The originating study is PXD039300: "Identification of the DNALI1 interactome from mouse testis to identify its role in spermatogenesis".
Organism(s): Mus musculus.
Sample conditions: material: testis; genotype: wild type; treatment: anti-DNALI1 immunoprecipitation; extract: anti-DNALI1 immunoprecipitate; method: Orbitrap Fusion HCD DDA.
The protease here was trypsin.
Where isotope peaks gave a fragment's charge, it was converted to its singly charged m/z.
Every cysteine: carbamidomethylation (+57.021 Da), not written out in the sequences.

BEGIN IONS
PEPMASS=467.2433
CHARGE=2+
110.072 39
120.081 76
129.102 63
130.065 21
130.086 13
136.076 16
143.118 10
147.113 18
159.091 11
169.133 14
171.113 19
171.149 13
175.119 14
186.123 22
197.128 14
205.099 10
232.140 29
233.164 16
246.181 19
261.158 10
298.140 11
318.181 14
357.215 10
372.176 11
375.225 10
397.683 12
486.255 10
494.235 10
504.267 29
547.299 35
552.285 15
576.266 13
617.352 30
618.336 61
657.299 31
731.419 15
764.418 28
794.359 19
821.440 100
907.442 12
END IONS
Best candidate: DSLASVWR
Reliability: 99%
PTMs: none; Precursor error: +0.5 ppm; Explained intensity: 17%; Cleavages seen: 4 of 7; Protein: Testis-expressed protein 101 (Tex101, Q9JMI7); Position in protein: 118-125; Taxon: Mus musculus; Observed mass: 932.472 Da; Order taken from the database: D1-S2, S5-W7
Identified fragments:
175.119	y1
547.299	y4
618.336	y5
731.419	y6
357.215	y6-H2O(2+)
298.140	b3-H2O
159.091	Imm-W